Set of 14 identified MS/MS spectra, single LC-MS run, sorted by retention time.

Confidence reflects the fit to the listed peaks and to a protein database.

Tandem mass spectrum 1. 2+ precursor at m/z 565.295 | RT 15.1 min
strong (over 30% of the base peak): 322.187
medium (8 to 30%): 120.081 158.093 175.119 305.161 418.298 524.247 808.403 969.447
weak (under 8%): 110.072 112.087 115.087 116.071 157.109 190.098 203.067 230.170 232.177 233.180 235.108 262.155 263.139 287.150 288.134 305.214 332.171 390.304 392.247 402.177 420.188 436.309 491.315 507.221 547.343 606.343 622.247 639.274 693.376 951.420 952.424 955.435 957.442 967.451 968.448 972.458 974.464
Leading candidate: [TMTpro]-SVDSDFR
P(correct): 0.99
Marked peaks: {"175.119": "y(1)", "322.187": "y(2)", "524.247": "y(4)", "639.274": "y(5)", "392.247": "b(1)", "491.315": "b(2)", "606.343": "b(3)", "693.376": "b(4)", "808.403": "b(5)", "157.109": "y(1)-H2O", "158.093": "y(1)-NH3", "305.161": "y(2)-NH3", "420.188": "y(3)-NH3", "507.221": "y(4)-NH3", "622.247": "y(5)-NH3", "203.067": "internal DS", "112.087": "imm R-NH3", "120.081": "imm F", "305.214": "cleaved tag"}

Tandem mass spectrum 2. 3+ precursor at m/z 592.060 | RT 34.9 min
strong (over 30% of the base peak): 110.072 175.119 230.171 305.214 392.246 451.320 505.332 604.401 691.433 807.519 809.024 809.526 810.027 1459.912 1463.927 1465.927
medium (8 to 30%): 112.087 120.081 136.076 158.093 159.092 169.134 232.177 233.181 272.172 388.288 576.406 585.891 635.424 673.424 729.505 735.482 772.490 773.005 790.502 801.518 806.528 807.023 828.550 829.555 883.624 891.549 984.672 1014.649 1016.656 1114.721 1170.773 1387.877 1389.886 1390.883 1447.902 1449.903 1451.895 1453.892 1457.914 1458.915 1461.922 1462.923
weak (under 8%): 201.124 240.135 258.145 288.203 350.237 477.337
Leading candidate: [TMTpro]-SIVSSLK[TMTpro]K[TMTpro]
P(correct): 0.99
Marked peaks: {"451.320": "y(1)", "883.624": "y(2)", "1170.773": "y(5)", "585.891": "y(5)++", "635.424": "y(6)++", "392.246": "b(1)", "505.332": "b(2)", "604.401": "b(3)", "691.433": "b(4)", "891.549": "b(6)", "673.424": "b(4)-H2O", "477.337": "a(2)", "576.406": "a(3)", "305.214": "cleaved tag"}

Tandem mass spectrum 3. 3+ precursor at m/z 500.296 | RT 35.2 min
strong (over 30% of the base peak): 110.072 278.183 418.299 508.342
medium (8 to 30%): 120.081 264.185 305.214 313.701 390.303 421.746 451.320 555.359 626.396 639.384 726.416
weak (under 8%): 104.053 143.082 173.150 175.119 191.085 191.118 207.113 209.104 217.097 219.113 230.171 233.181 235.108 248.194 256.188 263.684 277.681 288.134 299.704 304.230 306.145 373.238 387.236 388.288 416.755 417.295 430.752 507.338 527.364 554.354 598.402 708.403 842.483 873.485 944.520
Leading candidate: [TMTpro]-LHAFSMGK[TMTpro]
P(correct): 0.99
Marked peaks: {"451.320": "y(1)", "508.342": "y(2)", "639.384": "y(3)", "726.416": "y(4)", "873.485": "y(5)", "944.520": "y(6)", "418.299": "b(1)", "555.359": "b(2)", "278.183": "b(2)++", "626.396": "b(3)", "313.701": "b(3)++", "387.236": "b(4)++", "430.752": "b(5)++", "708.403": "y(4)-H2O", "842.483": "b(5)-H2O", "421.746": "b(5)-H2O++", "390.303": "a(1)", "527.364": "a(2)", "598.402": "a(3)", "191.118": "internal AF-CO", "207.113": "internal FS-CO", "209.104": "internal HA", "217.097": "internal FS-H2O", "219.113": "internal AF", "235.108": "internal FS", "288.134": "internal AFS-H2O", "306.145": "internal AFS", "104.053": "imm M", "110.072": "imm H", "120.081": "imm F", "305.214": "cleaved tag"}

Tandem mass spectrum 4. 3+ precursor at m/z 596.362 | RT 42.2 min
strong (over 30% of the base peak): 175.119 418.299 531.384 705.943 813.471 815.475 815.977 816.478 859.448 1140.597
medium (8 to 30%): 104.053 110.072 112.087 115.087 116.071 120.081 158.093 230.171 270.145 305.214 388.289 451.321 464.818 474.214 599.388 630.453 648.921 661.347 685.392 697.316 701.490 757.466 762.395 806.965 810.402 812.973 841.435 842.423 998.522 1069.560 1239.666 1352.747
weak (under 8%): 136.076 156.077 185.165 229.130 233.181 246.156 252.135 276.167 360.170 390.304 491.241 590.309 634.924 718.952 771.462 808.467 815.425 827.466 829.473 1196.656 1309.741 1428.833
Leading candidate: [TMTpro]-LLVAARPTAVNMAR
P(correct): 0.99
Marked peaks: {"175.119": "y(1)", "246.156": "y(2)", "491.241": "y(4)", "590.309": "y(5)", "661.347": "y(6)", "762.395": "y(7)", "859.448": "y(8)", "685.392": "y(13)++", "418.299": "b(1)", "531.384": "b(2)", "630.453": "b(3)", "701.490": "b(4)", "464.818": "b(6)++", "599.388": "b(9)++", "648.921": "b(10)++", "705.943": "b(11)++", "771.462": "b(12)++", "158.093": "y(1)-NH3", "229.130": "y(2)-NH3", "360.170": "y(3)-NH3", "474.214": "y(4)-NH3", "841.435": "y(8)-H2O", "842.423": "y(8)-NH3", "998.522": "y(9)-NH3", "1069.560": "y(10)-NH3", "1140.597": "y(11)-NH3", "1239.666": "y(12)-NH3", "1352.747": "y(13)-NH3", "390.304": "a(1)", "252.135": "internal PTA-H2O", "270.145": "internal PTA", "104.053": "imm M", "112.087": "imm R-NH3", "305.214": "cleaved tag"}

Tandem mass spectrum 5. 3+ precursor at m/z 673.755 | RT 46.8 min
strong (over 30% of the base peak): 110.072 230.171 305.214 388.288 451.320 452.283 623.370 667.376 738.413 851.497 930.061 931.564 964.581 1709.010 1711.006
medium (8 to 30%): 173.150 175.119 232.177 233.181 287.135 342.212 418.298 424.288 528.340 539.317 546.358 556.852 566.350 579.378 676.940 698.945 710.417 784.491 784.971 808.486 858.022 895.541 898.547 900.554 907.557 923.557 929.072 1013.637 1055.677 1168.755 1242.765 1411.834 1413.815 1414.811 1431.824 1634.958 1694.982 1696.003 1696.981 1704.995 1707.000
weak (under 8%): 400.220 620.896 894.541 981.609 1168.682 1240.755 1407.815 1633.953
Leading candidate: [TMTpro]-FSQALLK[TMTpro]GDK[TMTpro]
P(correct): 0.99
Marked peaks: {"451.320": "y(1)", "566.350": "y(2)", "623.370": "y(3)", "1055.677": "y(4)", "528.340": "y(4)++", "1168.755": "y(5)", "676.940": "y(7)++", "784.491": "y(9)++", "452.283": "b(1)", "539.317": "b(2)", "667.376": "b(3)", "738.413": "b(4)", "851.497": "b(5)", "964.581": "b(6)", "698.945": "b(7)++", "784.971": "b(9)++", "424.288": "a(1)", "710.417": "a(4)", "287.135": "internal SQA", "400.220": "internal SQAL", "305.214": "cleaved tag"}

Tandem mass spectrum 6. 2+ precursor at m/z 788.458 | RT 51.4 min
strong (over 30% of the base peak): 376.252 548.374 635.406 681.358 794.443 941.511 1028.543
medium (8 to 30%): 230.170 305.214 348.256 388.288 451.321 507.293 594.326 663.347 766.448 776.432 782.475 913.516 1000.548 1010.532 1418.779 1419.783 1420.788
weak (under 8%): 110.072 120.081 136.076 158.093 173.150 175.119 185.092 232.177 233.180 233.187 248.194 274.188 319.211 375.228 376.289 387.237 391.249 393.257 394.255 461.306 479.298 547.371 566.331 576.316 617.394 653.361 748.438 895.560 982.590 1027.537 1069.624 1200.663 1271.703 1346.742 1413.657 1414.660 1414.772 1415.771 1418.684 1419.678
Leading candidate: [TMTpro]-AMSSLFSPK[TMTpro]
P(correct): 0.99
Marked peaks: {"451.321": "y(1)", "548.374": "y(2)", "635.406": "y(3)", "782.475": "y(4)", "895.560": "y(5)", "982.590": "y(6)", "1069.624": "y(7)", "1200.663": "y(8)", "376.252": "b(1)", "507.293": "b(2)", "594.326": "b(3)", "681.358": "b(4)", "794.443": "b(5)", "941.511": "b(6)", "1028.543": "b(7)", "617.394": "y(3)-H2O", "576.316": "b(3)-H2O", "663.347": "b(4)-H2O", "776.432": "b(5)-H2O", "1010.532": "b(7)-H2O", "348.256": "a(1)", "479.298": "a(2)", "566.331": "a(3)", "653.361": "a(4)", "766.448": "a(5)", "913.516": "a(6)", "1000.548": "a(7)", "185.092": "internal SP", "120.081": "imm F", "305.214": "cleaved tag"}

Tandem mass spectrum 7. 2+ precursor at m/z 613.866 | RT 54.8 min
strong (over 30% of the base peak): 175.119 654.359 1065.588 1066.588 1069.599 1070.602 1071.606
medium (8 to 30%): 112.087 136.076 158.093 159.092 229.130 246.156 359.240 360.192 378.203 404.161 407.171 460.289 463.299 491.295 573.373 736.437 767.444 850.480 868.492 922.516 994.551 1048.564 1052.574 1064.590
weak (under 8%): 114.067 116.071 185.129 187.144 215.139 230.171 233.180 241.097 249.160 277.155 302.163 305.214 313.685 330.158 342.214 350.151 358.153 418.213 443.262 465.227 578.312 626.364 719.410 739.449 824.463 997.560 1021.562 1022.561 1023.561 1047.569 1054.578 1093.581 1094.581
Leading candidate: [TMTpro]-WYLTLAR
P(correct): 0.99
Marked peaks: {"175.119": "y(1)", "246.156": "y(2)", "359.240": "y(3)", "460.289": "y(4)", "573.373": "y(5)", "736.437": "y(6)", "491.295": "b(1)", "654.359": "b(2)", "767.444": "b(3)", "868.492": "b(4)", "158.093": "y(1)-NH3", "229.130": "y(2)-NH3", "342.214": "y(3)-NH3", "443.262": "y(4)-NH3", "719.410": "y(6)-NH3", "850.480": "b(4)-H2O", "463.299": "a(1)", "626.364": "a(2)", "739.449": "a(3)", "360.192": "internal YLT-H2O", "378.203": "internal YLT", "112.087": "imm R-NH3", "136.076": "imm Y", "159.092": "imm W", "305.214": "cleaved tag"}

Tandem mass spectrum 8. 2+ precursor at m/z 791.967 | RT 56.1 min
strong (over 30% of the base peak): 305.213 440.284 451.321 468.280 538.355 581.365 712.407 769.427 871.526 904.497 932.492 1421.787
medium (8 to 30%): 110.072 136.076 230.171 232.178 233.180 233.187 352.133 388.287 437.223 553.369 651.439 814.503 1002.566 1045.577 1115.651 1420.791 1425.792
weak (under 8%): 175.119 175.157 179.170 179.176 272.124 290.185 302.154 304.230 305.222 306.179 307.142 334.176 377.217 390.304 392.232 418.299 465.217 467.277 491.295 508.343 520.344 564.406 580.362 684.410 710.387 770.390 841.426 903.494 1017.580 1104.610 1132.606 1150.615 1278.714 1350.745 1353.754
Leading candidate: [TMTpro]-YIMGYISK[TMTpro]
P(correct): 0.99
Marked peaks: {"451.321": "y(1)", "538.355": "y(2)", "651.439": "y(3)", "814.503": "y(4)", "871.526": "y(5)", "1002.566": "y(6)", "1115.651": "y(7)", "468.280": "b(1)", "581.365": "b(2)", "712.407": "b(3)", "769.427": "b(4)", "932.492": "b(5)", "1045.577": "b(6)", "1132.606": "b(7)", "520.344": "y(2)-H2O", "440.284": "a(1)", "553.369": "a(2)", "684.410": "a(3)", "904.497": "a(5)", "1017.580": "a(6)", "1104.610": "a(7)", "302.154": "internal IMG", "334.176": "internal GYI", "352.133": "internal MGY", "465.217": "internal IMGY", "136.076": "imm Y", "305.213": "cleaved tag"}

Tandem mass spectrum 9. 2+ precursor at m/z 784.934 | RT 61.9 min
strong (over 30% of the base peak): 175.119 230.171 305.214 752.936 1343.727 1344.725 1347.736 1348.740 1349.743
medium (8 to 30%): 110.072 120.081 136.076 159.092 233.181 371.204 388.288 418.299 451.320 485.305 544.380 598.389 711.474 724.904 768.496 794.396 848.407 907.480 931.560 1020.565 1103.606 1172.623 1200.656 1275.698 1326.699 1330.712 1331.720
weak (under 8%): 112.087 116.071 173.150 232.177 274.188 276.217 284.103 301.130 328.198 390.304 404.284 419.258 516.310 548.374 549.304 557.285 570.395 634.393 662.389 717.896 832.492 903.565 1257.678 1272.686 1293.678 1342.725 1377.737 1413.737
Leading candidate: [TMTpro]-PM[Oxidation]ILGYWNVR
P(correct): 0.99
Marked peaks: {"175.119": "y(1)", "274.188": "y(2)", "794.396": "y(6)", "907.480": "y(7)", "1020.565": "y(8)", "549.304": "b(2)", "662.389": "b(3)", "832.492": "b(5)", "371.204": "y(3)-NH3", "557.285": "y(4)-NH3", "1103.606": "y(9)-CH4SO", "485.305": "b(2)-CH4SO", "598.389": "b(3)-CH4SO", "711.474": "b(4)-CH4SO", "768.496": "b(5)-CH4SO", "931.560": "b(6)-CH4SO", "634.393": "a(3)", "752.936": "parent-CH4SO++", "112.087": "imm R-NH3", "136.076": "imm Y", "159.092": "imm W", "305.214": "cleaved tag"}

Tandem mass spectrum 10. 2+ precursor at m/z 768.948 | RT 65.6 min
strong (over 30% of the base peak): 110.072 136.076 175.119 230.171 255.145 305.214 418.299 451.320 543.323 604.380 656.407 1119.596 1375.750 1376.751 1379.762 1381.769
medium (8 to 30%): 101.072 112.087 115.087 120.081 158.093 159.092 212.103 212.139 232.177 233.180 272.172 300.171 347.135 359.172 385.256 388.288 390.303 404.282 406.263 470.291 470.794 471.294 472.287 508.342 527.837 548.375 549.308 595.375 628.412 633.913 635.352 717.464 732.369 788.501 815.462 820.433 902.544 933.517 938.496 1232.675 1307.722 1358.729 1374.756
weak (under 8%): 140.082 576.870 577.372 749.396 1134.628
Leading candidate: [TMTpro]-LWIANYSLPR
P(correct): 0.99
Marked peaks: {"175.119": "y(1)", "272.172": "y(2)", "385.256": "y(3)", "472.287": "y(4)", "635.352": "y(5)", "749.396": "y(6)", "820.433": "y(7)", "933.517": "y(8)", "1119.596": "y(9)", "418.299": "b(1)", "604.380": "b(2)", "717.464": "b(3)", "788.501": "b(4)", "902.544": "b(5)", "158.093": "y(1)-NH3", "255.145": "y(2)-NH3", "732.369": "y(6)-NH3", "1134.628": "b(7)-H2O", "390.303": "a(1)", "112.087": "imm R-NH3", "136.076": "imm Y", "159.092": "imm W", "305.214": "cleaved tag"}

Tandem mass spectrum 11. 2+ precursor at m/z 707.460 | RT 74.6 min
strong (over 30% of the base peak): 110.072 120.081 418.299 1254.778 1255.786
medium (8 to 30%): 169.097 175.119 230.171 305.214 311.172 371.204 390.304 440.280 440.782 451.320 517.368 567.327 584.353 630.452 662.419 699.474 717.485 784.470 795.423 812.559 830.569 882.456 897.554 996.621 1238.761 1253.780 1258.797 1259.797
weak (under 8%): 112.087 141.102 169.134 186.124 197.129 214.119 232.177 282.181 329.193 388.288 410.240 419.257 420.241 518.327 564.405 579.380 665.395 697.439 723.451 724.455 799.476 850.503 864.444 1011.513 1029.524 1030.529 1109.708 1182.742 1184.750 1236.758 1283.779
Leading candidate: [TMTpro]-LVLSLPVNVR
P(correct): 0.99
Marked peaks: {"175.119": "y(1)", "584.353": "y(5)", "697.439": "y(6)", "784.470": "y(7)", "897.554": "y(8)", "996.621": "y(9)", "418.299": "b(1)", "517.368": "b(2)", "630.452": "b(3)", "717.485": "b(4)", "830.569": "b(5)", "371.204": "y(3)-NH3", "567.327": "y(5)-NH3", "699.474": "b(4)-H2O", "812.559": "b(5)-H2O", "390.304": "a(1)", "311.172": "internal PVN", "410.240": "internal PVNV", "112.087": "imm R-NH3", "305.214": "cleaved tag"}

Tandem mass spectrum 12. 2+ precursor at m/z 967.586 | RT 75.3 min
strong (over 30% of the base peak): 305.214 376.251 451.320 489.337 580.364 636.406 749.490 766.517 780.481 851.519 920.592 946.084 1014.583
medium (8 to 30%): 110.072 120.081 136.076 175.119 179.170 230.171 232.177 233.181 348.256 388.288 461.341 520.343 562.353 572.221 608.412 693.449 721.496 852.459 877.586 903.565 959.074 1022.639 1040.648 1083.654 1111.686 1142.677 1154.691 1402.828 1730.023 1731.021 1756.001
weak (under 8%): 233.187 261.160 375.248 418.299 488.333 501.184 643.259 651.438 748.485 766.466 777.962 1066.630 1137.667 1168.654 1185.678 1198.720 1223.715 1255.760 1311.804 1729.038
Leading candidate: [TMTpro]-AK[TMTpro]M[Oxidation]QASIEK[TMTpro]
P(correct): 0.99
Marked peaks: {"451.320": "y(1)", "580.364": "y(2)", "693.449": "y(3)", "780.481": "y(4)", "851.519": "y(5)", "376.251": "b(1)", "1083.654": "b(4)", "1154.691": "b(5)", "562.353": "y(2)-H2O", "1066.630": "b(4)-NH3", "1137.667": "b(5)-NH3", "1223.715": "b(6)-H2O", "348.256": "a(1)", "959.074": "parent-NH3++", "305.214": "cleaved tag"}

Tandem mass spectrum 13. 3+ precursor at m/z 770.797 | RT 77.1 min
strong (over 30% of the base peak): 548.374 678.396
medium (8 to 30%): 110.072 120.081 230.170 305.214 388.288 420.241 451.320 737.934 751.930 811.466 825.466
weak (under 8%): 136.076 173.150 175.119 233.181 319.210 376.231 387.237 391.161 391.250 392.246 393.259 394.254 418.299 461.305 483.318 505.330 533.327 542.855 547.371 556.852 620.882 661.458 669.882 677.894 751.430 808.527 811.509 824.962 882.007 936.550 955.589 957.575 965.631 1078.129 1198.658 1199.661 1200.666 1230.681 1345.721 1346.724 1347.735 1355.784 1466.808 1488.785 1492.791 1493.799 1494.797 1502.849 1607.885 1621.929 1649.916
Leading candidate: [TMTpro]-DIK[TMTpro]FQDFFIPK[TMTpro]
P(correct): 0.99
Marked peaks: {"451.320": "y(1)", "548.374": "y(2)", "661.458": "y(3)", "808.527": "y(4)", "955.589": "y(5)", "420.241": "b(1)", "533.327": "b(2)", "965.631": "b(3)", "483.318": "b(3)++", "556.852": "b(4)++", "620.882": "b(5)++", "1355.784": "b(6)", "678.396": "b(6)++", "1502.849": "b(7)", "751.930": "b(7)++", "1649.916": "b(8)", "825.466": "b(8)++", "882.007": "b(9)++", "669.882": "b(6)-NH3++", "392.246": "a(1)", "505.330": "a(2)", "1621.929": "a(8)", "391.161": "internal FQD", "120.081": "imm F", "305.214": "cleaved tag"}

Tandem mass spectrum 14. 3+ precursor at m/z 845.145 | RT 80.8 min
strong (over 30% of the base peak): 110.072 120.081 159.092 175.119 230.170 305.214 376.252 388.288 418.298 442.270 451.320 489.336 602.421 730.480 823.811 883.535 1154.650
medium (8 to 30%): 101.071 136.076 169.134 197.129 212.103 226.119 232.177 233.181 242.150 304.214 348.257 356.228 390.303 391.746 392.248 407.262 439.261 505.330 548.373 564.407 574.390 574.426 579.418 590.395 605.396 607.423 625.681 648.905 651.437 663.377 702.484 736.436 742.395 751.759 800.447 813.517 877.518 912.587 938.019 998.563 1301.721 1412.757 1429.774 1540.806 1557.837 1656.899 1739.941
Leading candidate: [TMTpro]-ALLQM[Oxidation]VQQFGVDFEK[TMTpro]R
P(correct): 0.99
Marked peaks: {"175.119": "y(1)", "607.423": "y(2)", "304.214": "y(2)++", "883.535": "y(4)", "442.270": "y(4)++", "998.563": "y(5)", "1154.650": "y(7)", "1301.721": "y(8)", "1429.774": "y(9)", "1557.837": "y(10)", "1656.899": "y(11)", "376.252": "b(1)", "489.336": "b(2)", "602.421": "b(3)", "730.480": "b(4)", "877.518": "b(5)", "590.395": "y(2)-NH3", "1412.757": "y(9)-NH3", "1540.806": "y(10)-NH3", "1739.941": "y(12)-CH4SO", "813.517": "b(5)-CH4SO", "912.587": "b(6)-CH4SO", "348.257": "a(1)", "574.426": "a(3)", "702.484": "a(4)", "823.811": "parent-CH4SO+++", "242.150": "internal LQ", "101.071": "imm Q", "120.081": "imm F", "305.214": "cleaved tag"}

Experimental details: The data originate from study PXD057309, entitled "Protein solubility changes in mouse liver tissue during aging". The origin of the sample is Mus musculus. Digestion of the proteins employed trypsin. Peptides were fragmented with HCD and the spectra were recorded on Orbitrap Exploris 480.